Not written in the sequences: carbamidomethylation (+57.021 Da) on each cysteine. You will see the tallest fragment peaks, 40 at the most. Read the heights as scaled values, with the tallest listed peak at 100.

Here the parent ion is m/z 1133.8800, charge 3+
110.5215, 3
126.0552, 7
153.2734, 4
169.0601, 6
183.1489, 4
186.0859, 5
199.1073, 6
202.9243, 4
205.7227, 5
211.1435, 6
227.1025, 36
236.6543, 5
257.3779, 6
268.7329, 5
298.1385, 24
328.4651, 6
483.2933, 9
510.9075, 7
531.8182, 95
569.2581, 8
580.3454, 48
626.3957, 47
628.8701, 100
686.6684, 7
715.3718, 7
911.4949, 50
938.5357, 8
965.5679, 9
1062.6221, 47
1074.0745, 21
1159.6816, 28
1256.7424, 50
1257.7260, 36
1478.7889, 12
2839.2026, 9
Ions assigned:
- 169.0601: b2-NH3
- 183.1489: int LP-CO
- 186.0859: b2
- 199.1073: int TP
- 211.1435: int LP
- 227.1025: int PE
- 298.1385: int PEA
- 483.2933: y9^2+
- 531.8182: y10^2+
- 580.3454: y11^2+
- 626.3957: y6
- 628.8701: y12^2+
- 965.5679: y9
- 1062.6221: y10
- 1159.6816: y11
- 1256.7424: y12
Likeliest peptide: NAETPEATTQ[Deamidated]QETDTDLPEAPPPPLEPAVIAR
Probability: 25%
Close rivals: NAETPEATTQQ[Deamidated]ETDTDLPEAPPPPLEPAVIAR (prob. 25%); N[Deamidated]AETPEATTQQETDTDLPEAPPPPLEPAVIAR (prob. 5%)
Too few site-determining ions to place the modification firmly.

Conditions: Organism of origin: Homo sapiens. Proteins were proteolysed with trypsin. Fragmented by HCD.